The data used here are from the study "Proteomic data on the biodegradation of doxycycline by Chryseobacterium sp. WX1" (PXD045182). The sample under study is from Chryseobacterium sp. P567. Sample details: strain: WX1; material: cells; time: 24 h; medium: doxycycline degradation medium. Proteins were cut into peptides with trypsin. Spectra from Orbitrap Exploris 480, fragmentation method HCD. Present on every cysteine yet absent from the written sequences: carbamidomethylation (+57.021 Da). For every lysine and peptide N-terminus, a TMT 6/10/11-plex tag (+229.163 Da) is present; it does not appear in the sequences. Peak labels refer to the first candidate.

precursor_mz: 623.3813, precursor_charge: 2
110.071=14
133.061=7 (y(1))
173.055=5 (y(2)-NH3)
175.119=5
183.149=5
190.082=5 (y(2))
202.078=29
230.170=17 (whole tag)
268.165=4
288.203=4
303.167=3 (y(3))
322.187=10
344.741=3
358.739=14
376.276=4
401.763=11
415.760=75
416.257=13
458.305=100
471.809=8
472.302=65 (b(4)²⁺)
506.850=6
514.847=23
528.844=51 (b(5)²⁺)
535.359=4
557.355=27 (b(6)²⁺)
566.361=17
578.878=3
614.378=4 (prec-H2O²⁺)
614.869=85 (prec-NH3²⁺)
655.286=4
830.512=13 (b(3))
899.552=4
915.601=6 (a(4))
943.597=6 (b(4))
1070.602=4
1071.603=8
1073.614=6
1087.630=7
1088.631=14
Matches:
1. KENILGN	very likely
Mods: only the fixed ones | Chemical formula: C49[13C]8H98N12[15N]2O16 | Calculated monoisotopic mass: 1244.7494 Da | Mass error: -1.1 ppm | Explained intensity: 42% | Observed mass: 1244.748 Da | Termini: one end was not made by the enzyme